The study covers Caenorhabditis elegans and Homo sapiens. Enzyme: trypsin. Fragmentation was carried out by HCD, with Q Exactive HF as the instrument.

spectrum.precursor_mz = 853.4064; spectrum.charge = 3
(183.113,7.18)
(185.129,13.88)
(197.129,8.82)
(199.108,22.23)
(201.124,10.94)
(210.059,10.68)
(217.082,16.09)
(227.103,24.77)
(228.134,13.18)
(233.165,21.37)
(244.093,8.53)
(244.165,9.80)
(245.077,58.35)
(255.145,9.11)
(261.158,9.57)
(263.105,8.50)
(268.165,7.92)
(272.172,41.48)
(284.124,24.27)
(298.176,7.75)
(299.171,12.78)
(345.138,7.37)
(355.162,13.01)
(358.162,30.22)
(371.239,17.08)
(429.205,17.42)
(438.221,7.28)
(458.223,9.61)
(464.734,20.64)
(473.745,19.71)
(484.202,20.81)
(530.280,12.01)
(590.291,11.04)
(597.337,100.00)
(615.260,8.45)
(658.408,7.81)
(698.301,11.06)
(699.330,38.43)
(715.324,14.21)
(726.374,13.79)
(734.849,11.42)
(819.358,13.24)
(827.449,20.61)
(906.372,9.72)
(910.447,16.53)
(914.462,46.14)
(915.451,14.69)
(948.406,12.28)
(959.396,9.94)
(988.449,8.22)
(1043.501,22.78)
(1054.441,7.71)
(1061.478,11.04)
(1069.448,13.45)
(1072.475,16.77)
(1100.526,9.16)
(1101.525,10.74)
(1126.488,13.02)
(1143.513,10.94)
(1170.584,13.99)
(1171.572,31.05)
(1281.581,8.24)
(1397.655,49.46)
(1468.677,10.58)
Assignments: b8++ = 438.221, b9-H2O++ = 464.734, b9++ = 473.745, b10++ = 530.280, y5 = 590.291, y7 = 819.358, y8 = 948.406, y9 = 1061.478
Rank 1: HEVTAHVTALYQM(ox)LENDEQGTR - probable
PTMs: oxidation on M13 | Molecular formula: C107H168N32O39S | Calculated monoisotopic mass: 2557.1867 Da | Mass error: +4.2 ppm | Bond coverage: 7 of 21 | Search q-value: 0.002 | Precursor neutral mass: 2557.197 Da | Residues the ladder does not order: H1-T8, Y11-M13, N16-D17, E18-R22